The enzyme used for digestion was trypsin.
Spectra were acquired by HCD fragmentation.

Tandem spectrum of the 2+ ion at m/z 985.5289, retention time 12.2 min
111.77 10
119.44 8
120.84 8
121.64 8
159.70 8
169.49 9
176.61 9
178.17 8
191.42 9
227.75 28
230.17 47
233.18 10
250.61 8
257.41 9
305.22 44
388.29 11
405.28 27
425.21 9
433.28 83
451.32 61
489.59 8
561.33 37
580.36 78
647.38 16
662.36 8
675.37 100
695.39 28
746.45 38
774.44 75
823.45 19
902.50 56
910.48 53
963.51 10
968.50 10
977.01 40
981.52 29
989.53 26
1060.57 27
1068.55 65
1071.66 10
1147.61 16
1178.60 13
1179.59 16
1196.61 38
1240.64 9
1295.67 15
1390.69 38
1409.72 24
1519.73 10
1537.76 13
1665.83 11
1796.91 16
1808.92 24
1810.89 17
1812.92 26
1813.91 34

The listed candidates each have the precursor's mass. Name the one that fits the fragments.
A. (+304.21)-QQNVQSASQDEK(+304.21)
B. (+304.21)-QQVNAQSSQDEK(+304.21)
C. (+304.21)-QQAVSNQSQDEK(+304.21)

Answer A: (+304.21)-QQNVQSASQDEK(+304.21). Matched b and y fragment ions: 21 for A, 15 for B and 13 for C.

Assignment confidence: almost certain
Fragment assignments:
tag ion 305.22
a(1) 405.28
b(1) 433.28
y(1) 451.32
b(2) 561.33
y(2) 580.36
a(3) 647.38
b(3) 675.37
y(3) 695.39
a(4) 746.45
b(4) 774.44
y(4) 823.45
b(5) 902.50
y(5) 910.48
y(6)-H2O 963.51
prec-NH3²⁺ 977.01
y(6) 981.52
b(6) 989.53
b(7) 1060.57
y(7) 1068.55
b(8) 1147.61
y(8)-H2O 1178.60
y(8)-NH3 1179.59
y(8) 1196.61
y(9) 1295.67
b(10) 1390.69
y(10) 1409.72
b(11) 1519.73
y(11) 1537.76